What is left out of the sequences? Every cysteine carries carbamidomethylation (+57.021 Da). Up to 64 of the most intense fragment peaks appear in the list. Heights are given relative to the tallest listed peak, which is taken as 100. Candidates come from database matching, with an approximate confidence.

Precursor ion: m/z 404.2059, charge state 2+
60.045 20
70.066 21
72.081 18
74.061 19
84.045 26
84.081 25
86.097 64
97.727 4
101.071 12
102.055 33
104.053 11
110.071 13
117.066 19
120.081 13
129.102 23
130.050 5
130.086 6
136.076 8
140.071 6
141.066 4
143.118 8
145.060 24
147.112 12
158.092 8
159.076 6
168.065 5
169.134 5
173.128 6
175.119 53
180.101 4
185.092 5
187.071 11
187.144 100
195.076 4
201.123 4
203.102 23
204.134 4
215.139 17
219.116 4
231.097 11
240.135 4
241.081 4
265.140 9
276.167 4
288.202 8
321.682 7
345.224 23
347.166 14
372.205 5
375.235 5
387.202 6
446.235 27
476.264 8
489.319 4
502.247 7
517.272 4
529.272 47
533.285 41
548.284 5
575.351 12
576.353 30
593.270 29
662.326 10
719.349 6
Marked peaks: [(175.119, "y1"), (347.166, "y3"), (446.235, "y4"), (593.270, "y5"), (215.139, "b2"), (158.092, "y1-NH3"), (529.272, "y5-CH4SO"), (74.061, "a1"), (187.144, "a2"), (372.205, "precursor-CH4SO^2"), (72.081, "imm. V"), (86.097, "imm. L/I"), (104.053, "imm. M")]
Possible peptides:
- TLM(ox)VGDR, probability 0.99
PTMs: oxidation on M3 | Calculated mass: 806.3956 Da | Share of listed intensity explained: 42% | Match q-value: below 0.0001 | Residues whose order the peaks leave open: T1-L2, G5-D6

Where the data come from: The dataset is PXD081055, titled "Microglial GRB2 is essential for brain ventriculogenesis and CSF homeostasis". Sample source (organism): Mus musculus. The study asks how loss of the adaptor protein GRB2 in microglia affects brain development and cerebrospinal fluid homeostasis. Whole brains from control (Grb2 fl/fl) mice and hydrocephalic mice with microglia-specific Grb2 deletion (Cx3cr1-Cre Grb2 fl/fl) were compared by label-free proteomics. Proteins were subjected to digestion with trypsin. MS/MS on Q Exactive Plus, fragmentation by HCD.